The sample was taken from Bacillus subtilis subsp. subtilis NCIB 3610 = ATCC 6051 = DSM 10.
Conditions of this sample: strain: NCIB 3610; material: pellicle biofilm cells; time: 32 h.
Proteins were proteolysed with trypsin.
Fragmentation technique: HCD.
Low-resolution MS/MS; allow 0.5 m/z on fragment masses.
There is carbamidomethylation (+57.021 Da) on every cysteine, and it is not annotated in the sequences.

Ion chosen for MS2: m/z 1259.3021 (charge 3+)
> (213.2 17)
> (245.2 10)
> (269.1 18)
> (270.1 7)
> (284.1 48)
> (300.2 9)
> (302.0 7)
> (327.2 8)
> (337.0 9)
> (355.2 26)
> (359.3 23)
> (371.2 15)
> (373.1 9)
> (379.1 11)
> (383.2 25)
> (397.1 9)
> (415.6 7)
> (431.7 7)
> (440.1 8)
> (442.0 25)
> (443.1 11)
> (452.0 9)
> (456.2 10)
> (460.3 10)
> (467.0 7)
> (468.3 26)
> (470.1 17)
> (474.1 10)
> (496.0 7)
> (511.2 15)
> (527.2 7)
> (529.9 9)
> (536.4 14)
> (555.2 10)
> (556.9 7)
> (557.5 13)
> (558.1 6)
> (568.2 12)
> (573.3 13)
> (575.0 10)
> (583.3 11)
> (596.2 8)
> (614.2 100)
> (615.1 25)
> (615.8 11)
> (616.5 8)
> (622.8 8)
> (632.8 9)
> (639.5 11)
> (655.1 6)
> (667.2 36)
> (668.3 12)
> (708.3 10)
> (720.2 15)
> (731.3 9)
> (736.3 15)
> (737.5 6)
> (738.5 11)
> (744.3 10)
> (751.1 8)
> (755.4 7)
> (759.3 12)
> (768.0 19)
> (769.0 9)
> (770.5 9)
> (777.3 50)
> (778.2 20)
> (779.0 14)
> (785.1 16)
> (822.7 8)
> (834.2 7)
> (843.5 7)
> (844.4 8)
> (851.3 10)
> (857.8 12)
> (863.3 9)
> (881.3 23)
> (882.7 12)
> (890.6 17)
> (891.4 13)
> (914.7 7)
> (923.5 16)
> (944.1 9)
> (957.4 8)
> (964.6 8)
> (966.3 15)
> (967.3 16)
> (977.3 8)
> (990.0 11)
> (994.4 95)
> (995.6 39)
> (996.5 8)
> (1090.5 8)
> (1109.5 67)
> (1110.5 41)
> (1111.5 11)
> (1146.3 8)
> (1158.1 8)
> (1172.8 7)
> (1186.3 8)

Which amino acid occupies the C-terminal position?
Lysine, written K.

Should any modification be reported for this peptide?
Yes, modified as follows: oxidation on M12.

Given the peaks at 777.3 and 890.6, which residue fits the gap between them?
The observed gap, 113.3, agrees with the residue mass of leucine or isoleucine (L/I), 113.1.

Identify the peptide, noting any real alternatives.
HMQNGVTLIDPM[+15.9949]NTYISPDAVIGSDTVIYPGTVIK (confidence 99%)

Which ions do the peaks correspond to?
- b2, 269.1
- y3, 359.3
- b3-H2O, 379.1
- b3, 397.1
- y4, 460.3
- b4, 511.2
- b10++, 555.2
- b5, 568.2
- y6-H2O, 596.2
- y6, 614.2
- y6 isotope, 615.1
- b6, 667.2
- b6 isotope, 668.3
- y7, 777.3
- y7 isotope, 778.2
- b14++, 785.1
- b8-H2O, 863.3
- b8, 881.3
- y8, 890.6
- b9, 994.4
- b9 isotope, 995.6
- y10, 1090.5
- b10, 1109.5
- b10 isotope, 1110.5

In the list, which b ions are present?
b2, b3, b4, b5, b6, b8, b9, b10 and b14.

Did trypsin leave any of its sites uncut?
Zero.

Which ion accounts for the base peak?
m/z: 614.2 | Ion: y6 | Description: the last 6 residues (PGTVIK), charge 1+